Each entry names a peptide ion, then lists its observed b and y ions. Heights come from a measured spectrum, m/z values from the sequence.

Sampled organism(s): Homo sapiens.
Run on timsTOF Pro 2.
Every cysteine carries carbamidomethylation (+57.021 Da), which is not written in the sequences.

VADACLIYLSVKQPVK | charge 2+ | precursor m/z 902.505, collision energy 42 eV
343.234(100) "y3"
357.177(36) "b4"
471.293(30) "y4"
517.208(62) "b5"
630.292(20) "b6"
698.456(46) "y6"
743.376(34) "b7"
785.488(64) "y7"
898.572(60) "y8"
906.439(67) "b8"
1019.523(26) "b9"
1061.635(34) "y9"
1174.719(39) "y10"
1205.623(52) "b11"
1287.803(48) "y11"
1447.834(48) "y12"

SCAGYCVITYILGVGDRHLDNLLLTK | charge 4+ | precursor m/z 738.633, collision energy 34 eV
361.245(89) "y3"
474.329(50) "y4"
539.192(52) "b5"
697.891(38) "y12^2"
699.223(46) "b6"
701.456(61) "y6"
747.425(46) "y13^2"
775.936(100) "y14^2"
798.291(90) "b7"
816.483(16) "y7"
832.478(33) "y15^2"
889.020(39) "y16^2"
911.375(44) "b8"
970.552(69) "y17^2"
1012.423(22) "b9"
1021.076(100) "y18^2"
1077.618(59) "y19^2"
1127.152(61) "y20^2"
1175.486(29) "b10"
1288.570(29) "b11"

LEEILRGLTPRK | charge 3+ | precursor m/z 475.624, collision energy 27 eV
243.134(11) "b2"
372.177(9) "b3"
400.267(13) "y3"
414.264(11) "y7^2"
470.806(14) "y8^2"
501.314(9) "y4"
527.348(28) "y9^2"
591.870(100) "y10^2"
598.345(16) "b5"
656.391(13) "y11^2"
671.420(11) "y6"
811.467(11) "b7"
827.521(12) "y7"

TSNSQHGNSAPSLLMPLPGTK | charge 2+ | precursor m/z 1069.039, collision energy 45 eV
402.235(57) "y4"
612.372(54) "y6"
743.412(35) "y7"
1056.612(100) "y10"
1153.665(60) "y11"
1394.666(38) "b14"

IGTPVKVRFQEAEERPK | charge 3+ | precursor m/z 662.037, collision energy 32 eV
272.160(57) "b3"
529.309(42) "y4"
628.362(55) "b11^2"
645.333(80) "y10^2"
658.352(27) "y5"
663.880(44) "b12^2"
694.868(100) "y11^2"
729.389(40) "y6"
758.915(65) "y12^2"
792.923(70) "b14^2"
808.449(67) "y13^2"
856.976(83) "y14^2"
870.973(76) "b15^2"
907.500(83) "y15^2"
936.010(85) "y16^2"

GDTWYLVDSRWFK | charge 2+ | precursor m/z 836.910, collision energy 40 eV
274.103(23) "b3"
460.183(39) "b4"
480.261(30) "y3"
623.246(25) "b5"
636.362(29) "y4"
723.394(39) "y5"
736.330(16) "b6"
835.398(3) "b7"
838.421(100) "y6"
937.489(49) "y7"
950.425(39) "b8"
1050.573(20) "y8"
1193.559(31) "b10"
1213.636(37) "y9"
1379.638(19) "b11"
1399.716(11) "y10"
1500.763(24) "y11"
1526.706(12) "b12"
1615.790(3) "y12"

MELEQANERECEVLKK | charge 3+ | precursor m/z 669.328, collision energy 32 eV
261.090(48) "b2"
374.174(49) "b3"
487.360(71) "y4"
531.292(46) "y8^2"
652.835(100) "y10^2"
752.383(59) "y12^2"
776.433(26) "y6"
816.904(46) "y13^2"
873.446(59) "y14^2"
937.967(69) "y15^2"
1101.499(51) "b9"